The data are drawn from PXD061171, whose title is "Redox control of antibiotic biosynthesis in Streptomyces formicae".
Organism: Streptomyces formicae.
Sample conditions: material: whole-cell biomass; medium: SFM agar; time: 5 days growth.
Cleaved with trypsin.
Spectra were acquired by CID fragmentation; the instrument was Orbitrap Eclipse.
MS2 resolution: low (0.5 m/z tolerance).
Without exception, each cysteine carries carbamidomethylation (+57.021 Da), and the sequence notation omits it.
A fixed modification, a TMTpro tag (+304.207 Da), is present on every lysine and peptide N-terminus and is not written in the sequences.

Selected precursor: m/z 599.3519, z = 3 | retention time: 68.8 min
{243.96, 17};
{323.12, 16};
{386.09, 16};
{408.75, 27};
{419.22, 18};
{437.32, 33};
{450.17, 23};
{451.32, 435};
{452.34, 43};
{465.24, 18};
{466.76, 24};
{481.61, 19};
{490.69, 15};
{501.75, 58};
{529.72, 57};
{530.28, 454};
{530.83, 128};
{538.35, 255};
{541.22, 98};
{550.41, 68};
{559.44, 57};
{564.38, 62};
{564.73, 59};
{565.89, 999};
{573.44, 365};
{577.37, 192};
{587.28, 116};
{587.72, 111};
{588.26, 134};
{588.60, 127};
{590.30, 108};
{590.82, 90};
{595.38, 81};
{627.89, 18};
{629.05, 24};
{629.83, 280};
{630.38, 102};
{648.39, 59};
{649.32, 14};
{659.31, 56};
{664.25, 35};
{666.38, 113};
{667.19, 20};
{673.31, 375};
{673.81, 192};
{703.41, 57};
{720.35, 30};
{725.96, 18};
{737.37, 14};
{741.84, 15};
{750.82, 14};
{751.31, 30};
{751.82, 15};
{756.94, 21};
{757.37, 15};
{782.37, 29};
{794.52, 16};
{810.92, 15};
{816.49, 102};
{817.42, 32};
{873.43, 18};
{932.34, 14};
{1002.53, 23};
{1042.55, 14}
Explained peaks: [(451.32, "y1 +K"), (538.35, "y2 +S"), (595.38, "y3 +G"), (666.38, "y4 +A"), (703.41, "b4"), (816.49, "b5 +I"), (437.32, "b6++ +G"), (1002.53, "b7 +E"), (501.75, "b7++"), (530.28, "b8++ +G"), (565.89, "b9++ +A"), (629.83, "b11++ +AG"), (673.31, "b12++ +S"), (577.37, "y3-H2O"), (648.39, "y4-H2O"), (720.35, "y5-NH3"), (452.34, "y1 13C"), (649.32, "y4-H2O 13C"), (667.19, "y4 13C"), (817.42, "b5 13C")]
Call: GLVEIGEGAAGSK
Estimated confidence: near certain, 99%
Mods: only the fixed ones
Formula: C66[13C]14H136N16[15N]4O25
Calculated monoisotopic mass: 1795.0337 Da
Precursor mass error: +0.1 ppm
Intensity explained: 60%
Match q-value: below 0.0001
From protein: Iron-sulfur cluster assembly protein SufB (KY5_1846c, A0A291Q605)
Residues: 367-379
Observed mass: 1795.034 Da